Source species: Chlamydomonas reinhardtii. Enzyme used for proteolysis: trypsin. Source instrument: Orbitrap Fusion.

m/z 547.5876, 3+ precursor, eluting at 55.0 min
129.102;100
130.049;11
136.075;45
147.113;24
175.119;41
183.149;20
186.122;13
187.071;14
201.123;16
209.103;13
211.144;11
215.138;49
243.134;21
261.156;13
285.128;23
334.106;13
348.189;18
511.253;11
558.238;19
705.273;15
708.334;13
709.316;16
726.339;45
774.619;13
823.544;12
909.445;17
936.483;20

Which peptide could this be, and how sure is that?
LEEGEM(+15.99)PLNTYSNK (prob. 99%)

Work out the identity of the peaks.
147.113 y1+; 261.156 y2+; 348.189 y3+; 511.253 y4+; 726.339 y6+; 936.483 y8+; 243.134 b2+; 558.238 b5+; 705.273 b6+; 129.102 y1-H2O+; 708.334 y6-H2O+; 709.316 y6-NH3+; 215.138 a2+; 183.149 int(PL-CO); 187.071 int(EG); 211.144 int(PL); 334.106 int(GEM(+15.99)); 136.075 Imm-Y

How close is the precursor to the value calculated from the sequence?
The computed m/z is 547.5873; the error is therefore +0.6 ppm.

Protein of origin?
Ferredoxin--NADP reductase, chloroplastic (PETH, P53991), residues 56 to 69 (other genes whose proteins hold it: 2).